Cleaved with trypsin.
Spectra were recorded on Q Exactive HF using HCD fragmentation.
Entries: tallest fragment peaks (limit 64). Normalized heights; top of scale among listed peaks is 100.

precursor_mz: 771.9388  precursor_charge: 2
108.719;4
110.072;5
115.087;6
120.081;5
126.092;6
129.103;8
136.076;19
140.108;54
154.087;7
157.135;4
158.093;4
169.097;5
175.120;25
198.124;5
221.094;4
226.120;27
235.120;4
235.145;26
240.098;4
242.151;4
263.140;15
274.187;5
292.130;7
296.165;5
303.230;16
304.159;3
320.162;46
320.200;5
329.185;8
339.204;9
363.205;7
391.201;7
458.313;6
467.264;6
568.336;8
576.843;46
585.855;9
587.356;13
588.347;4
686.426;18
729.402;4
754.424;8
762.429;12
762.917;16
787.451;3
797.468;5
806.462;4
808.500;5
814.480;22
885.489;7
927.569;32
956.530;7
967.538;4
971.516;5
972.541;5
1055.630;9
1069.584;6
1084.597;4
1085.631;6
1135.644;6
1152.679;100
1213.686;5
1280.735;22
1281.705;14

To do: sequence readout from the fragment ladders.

A neutral mass of 1541.863 Da follows from the precursor at m/z 771.9388 with charge 2+.

y ladder, starting at 19.018 for water plus a proton, read from the C-terminus:
y1 175.120: +156.102 = R
y2 274.187: +99.067 = V
y 458.313: +184.126 = a gap that could be A + L/I
y 587.356: +129.043 = E
y 686.426: +99.070 = V
y 814.480: +128.054 = Q
y 927.569: +113.089 = L/I
y 1055.630: +128.061 = Q
y 1152.679: +97.049 = P
y 1280.735: +128.056 = a gap that could be Q, or A + G
Whole peptide (MH+) minus the last y ion: 262.14 = a gap that could be V + Y

b ions in order from the N-terminus, measured from a proton (1.007):
b2 263.140: +262.133 = a gap that could be V + Y
b3 320.162: +57.022 = G
b4 391.201: +71.039 = A
b 729.402: +338.201 = a gap (residues unknown)
b 956.530: +227.128 = a gap that could be A + R, or L/I + N, or Q + V

Sequence with mass gaps: [262.133]GAPQLQVE[184.126]VR. L is written for L/I.

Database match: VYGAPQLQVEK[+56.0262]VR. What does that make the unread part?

262.133: VY, 262.132 by calculation
184.126: K[+56.0262], 184.121 by calculation
Calculated mass 1541.857 Da; observed 1541.863 Da.

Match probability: 0.90
Labelled peaks: imm Y (136.076) | y(1)-NH3 (158.093) | int AP (169.097) | y(1) (175.120) | int PQ-CO (198.124) | int YG (221.094) | int PQ (226.120) | a(2) (235.145) | int QL (242.151) | b(2) (263.140) | y(2) (274.187) | int YGA (292.130) | b(3) (320.162) | int PQL (339.204) | a(4) (363.205) | b(4) (391.201) | y(3) (458.313) | int PQLQ (467.264) | y(9)-NH3^2 (568.336) | y(9)^2 (576.843) | y(4) (587.356) | y(5) (686.426) | b(7) (729.402) | y(6)-NH3 (797.468) | y(6) (814.480) | y(7) (927.569) | b(9) (956.530) | y(8) (1055.630) | y(9)-NH3 (1135.644) | y(9) (1152.679) | y(11) (1280.735)